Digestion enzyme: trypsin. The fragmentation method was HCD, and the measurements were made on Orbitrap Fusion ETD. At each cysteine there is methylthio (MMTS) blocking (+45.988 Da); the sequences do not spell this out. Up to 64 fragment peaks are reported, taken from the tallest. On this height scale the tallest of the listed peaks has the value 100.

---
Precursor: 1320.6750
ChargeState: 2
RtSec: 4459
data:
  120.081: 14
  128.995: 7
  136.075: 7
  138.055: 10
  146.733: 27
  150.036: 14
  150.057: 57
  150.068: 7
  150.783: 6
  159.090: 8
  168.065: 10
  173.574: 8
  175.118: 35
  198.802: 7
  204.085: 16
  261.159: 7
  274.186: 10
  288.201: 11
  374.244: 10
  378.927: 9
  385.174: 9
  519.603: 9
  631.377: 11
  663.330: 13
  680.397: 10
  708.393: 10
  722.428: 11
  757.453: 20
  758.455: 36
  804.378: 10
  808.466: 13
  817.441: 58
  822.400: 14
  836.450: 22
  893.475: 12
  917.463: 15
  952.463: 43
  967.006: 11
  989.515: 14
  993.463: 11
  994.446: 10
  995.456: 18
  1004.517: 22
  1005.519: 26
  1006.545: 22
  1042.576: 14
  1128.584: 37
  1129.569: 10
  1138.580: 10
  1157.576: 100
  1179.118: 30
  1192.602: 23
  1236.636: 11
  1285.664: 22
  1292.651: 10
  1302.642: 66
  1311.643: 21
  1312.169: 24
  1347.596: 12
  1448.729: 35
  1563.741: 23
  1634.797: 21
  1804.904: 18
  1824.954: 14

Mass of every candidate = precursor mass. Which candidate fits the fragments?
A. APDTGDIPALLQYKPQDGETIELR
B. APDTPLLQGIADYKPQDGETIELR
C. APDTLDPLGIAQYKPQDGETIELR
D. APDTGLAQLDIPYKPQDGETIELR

Candidate B. How many b and y ions match? 13 for A, 20 for B, 12 for C and 12 for D.

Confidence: high
Peak annotations:
136.075 → immonium Y
175.118 → y1
288.201 → y2
385.174 → b4
631.377 → y5
680.397 → a7
708.393 → b7
817.441 → y7
836.450 → b8
893.475 → b9
967.006 → y17++
989.515 → b10-NH3
1006.545 → b10
1128.584 → y20++
1157.576 → y10
1179.118 → y21++
1192.602 → b12
1236.636 → y22++
1285.664 → y11
1312.169 → precursor-NH3++
1448.729 → y12
1563.741 → y13
1634.797 → y14
1804.904 → y16